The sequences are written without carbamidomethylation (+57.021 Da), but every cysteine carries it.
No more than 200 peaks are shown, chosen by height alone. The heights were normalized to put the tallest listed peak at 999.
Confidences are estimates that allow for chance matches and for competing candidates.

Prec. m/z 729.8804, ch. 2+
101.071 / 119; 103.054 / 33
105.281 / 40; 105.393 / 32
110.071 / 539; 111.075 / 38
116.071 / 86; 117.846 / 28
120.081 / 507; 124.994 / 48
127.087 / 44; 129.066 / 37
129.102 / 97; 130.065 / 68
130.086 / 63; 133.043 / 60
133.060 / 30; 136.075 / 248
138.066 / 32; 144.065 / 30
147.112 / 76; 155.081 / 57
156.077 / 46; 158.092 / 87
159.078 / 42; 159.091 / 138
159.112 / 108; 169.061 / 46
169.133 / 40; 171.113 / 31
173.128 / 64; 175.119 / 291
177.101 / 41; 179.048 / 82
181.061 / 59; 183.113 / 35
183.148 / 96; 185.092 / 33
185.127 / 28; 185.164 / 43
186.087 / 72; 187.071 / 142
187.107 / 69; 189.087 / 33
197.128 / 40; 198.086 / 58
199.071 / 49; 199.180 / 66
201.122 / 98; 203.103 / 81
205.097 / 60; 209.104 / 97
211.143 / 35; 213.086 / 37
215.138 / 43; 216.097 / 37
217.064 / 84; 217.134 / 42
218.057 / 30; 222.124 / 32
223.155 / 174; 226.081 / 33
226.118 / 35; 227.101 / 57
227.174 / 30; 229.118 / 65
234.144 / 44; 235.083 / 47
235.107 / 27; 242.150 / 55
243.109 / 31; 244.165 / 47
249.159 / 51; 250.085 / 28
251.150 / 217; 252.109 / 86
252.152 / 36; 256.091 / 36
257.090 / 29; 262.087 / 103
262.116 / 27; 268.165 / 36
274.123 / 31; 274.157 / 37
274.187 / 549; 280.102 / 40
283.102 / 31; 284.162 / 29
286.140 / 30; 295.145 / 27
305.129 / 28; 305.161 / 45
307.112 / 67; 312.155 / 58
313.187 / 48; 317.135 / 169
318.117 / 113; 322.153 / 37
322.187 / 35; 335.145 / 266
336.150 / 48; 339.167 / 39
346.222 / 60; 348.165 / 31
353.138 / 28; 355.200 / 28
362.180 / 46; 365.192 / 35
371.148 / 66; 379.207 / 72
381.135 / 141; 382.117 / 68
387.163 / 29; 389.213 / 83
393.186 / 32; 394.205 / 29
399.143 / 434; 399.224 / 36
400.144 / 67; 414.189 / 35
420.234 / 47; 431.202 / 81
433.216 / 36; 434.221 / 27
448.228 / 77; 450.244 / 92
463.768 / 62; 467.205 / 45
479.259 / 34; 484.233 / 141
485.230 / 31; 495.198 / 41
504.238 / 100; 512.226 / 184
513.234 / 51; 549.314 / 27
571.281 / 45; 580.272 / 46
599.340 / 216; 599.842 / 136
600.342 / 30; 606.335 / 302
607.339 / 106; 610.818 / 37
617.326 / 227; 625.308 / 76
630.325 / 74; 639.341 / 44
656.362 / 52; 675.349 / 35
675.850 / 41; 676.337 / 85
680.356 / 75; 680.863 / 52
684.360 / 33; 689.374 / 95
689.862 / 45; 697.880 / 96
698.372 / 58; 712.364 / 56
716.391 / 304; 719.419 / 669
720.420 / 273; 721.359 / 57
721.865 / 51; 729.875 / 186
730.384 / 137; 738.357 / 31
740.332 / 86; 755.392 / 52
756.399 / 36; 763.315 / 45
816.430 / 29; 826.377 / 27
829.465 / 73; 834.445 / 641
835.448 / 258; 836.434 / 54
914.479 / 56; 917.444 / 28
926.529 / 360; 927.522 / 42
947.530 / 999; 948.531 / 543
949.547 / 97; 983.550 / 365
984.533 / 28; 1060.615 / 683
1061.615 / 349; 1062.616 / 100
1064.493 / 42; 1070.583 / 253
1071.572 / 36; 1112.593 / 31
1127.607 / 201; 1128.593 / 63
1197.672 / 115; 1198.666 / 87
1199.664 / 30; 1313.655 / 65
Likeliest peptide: M[+15.9949]NHLIDIGVAGFR
Confidence: 99%
Not ruled out: n/a
Matched intensity: 55%; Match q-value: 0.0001; Residues whose order the peaks leave open: none
Fragment ions:
101.071 → int AG-CO
110.071 → imm. H
111.075 → imm. H isotope
120.081 → imm. F
129.066 → int AG
158.092 → y(1)-NH3+
171.113 → int IG
175.119 → y(1)+
177.101 → int GF-CO
198.086 → b(2)-CH4SO+
199.180 → int LI-CO
201.122 → int ID-CO
205.097 → int GF
223.155 → int HL-CO
227.174 → int LI
229.118 → int ID
251.150 → int HL
252.109 → int NH
252.152 → int HL isotope
262.087 → b(2)+
286.140 → int DIG
305.161 → y(2)-NH3+
322.187 → y(2)+
335.145 → b(3)-CH4SO+
336.150 → b(3)-CH4SO+ isotope
362.180 → y(3)-NH3+
365.192 → int NHL
371.148 → a(3)+
379.207 → y(3)+
381.135 → b(3)-H2O+
382.117 → b(3)-NH3+
399.143 → b(3)+
399.224 → int IDIG
400.144 → b(3)+ isotope
433.216 → y(4)-NH3+
448.228 → b(4)-CH4SO+
450.244 → y(4)+
479.259 → int HLID
484.233 → a(4)+
495.198 → b(4)-NH3+
512.226 → b(4)+
513.234 → b(4)+ isotope
549.314 → y(5)+
599.340 → y(11)++
599.842 → y(11)++ isotope
600.342 → y(11)++ 2nd isotope
606.335 → y(6)+
607.339 → y(6)+ isotope
625.308 → b(5)+
656.362 → y(12)++
676.337 → b(6)-CH4SO+
697.880 → precursor-CH4SO++
719.419 → y(7)+
720.420 → y(7)+ isotope
721.359 → precursor-NH3++
721.865 → precursor-NH3++ isotope
729.875 → precursor++
740.332 → b(6)+
816.430 → y(8)-H2O+
834.445 → y(8)+
835.448 → y(8)+ isotope
947.530 → y(9)+
948.531 → y(9)+ isotope
1060.615 → y(10)+
1061.615 → y(10)+ isotope
1062.616 → y(10)+ 2nd isotope
1197.672 → y(11)+
1198.666 → y(11)+ isotope
1199.664 → y(11)+ 2nd isotope

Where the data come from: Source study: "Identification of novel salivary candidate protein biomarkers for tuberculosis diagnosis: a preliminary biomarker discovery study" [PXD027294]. The biological material was derived from Homo sapiens. Conditions of this sample: material: saliva. Proteolytic enzyme: trypsin. Spectra were recorded on Q Exactive using HCD fragmentation.